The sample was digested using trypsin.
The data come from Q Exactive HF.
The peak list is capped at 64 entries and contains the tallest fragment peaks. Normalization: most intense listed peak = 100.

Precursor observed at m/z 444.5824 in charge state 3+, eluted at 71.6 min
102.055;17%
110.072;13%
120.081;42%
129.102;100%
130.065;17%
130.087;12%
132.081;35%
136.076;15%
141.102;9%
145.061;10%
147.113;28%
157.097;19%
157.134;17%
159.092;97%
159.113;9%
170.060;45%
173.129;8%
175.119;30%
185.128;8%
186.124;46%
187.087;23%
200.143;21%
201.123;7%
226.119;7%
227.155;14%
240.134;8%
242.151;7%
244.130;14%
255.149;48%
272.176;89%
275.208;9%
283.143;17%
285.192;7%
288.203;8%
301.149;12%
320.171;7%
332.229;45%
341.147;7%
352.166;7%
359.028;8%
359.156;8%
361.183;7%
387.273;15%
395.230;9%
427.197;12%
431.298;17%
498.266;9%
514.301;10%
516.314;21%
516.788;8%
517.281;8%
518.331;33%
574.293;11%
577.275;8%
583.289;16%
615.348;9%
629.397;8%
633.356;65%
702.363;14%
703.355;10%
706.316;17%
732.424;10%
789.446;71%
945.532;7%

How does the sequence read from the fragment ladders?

Since the precursor at m/z 444.5824 has charge 3+, its neutral mass is 1330.725 Da.

From the C-terminus, the y series, with water plus one proton (19.018) as its origin:
y1 147.113: +128.095 = K
y2 275.208: +128.095 = K
y3 332.229: +57.021 = G
y4 431.298: +99.069 = V
y5 518.331: +87.033 = S
y6 633.356: +115.025 = D
y7 732.424: +99.068 = V
y8 789.446: +57.022 = G
y? 945.532: +156.086 = tentatively R, or G + V, order unknown
MH+ minus the last y ion: 386.20 = a gap, left open

These steps get as far as [386.20][156.086]GVDSVGKK, leaving the gaps open.

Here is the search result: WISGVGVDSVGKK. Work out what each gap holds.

The gap of 386.20 is WIS, calculated 386.195.
The gap of 156.086 is GV, calculated 156.090.
Peptide mass: 1330.725 Da (calculated).

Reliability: 0.99
Assigned peaks: 147.113 y(1) | 275.208 y(2) | 332.229 y(3) | 431.298 y(4) | 518.331 y(5) | 633.356 y(6) | 732.424 y(7) | 789.446 y(8) | 395.230 y(8)++ | 945.532 y(10) | 516.788 y(11)++ | 129.102 y(1)-H2O | 130.087 y(1)-NH3 | 615.348 y(6)-H2O | 272.176 a(2) | 226.119 int(SGV-H2O) | 244.130 int(SGV) | 285.192 int(VGK) | 301.149 int(SGVG) | 359.156 int(GVDS) | 159.092 immonium W
Likely also present: YRQEELEVLR/3 at m/z 445.57, with 175.119 y(1) | 288.203 y(2) | 320.171 b(2) | 387.273 y(3) | 516.314 y(4) | 577.275 b(4) | 629.397 y(5) | 706.316 b(5)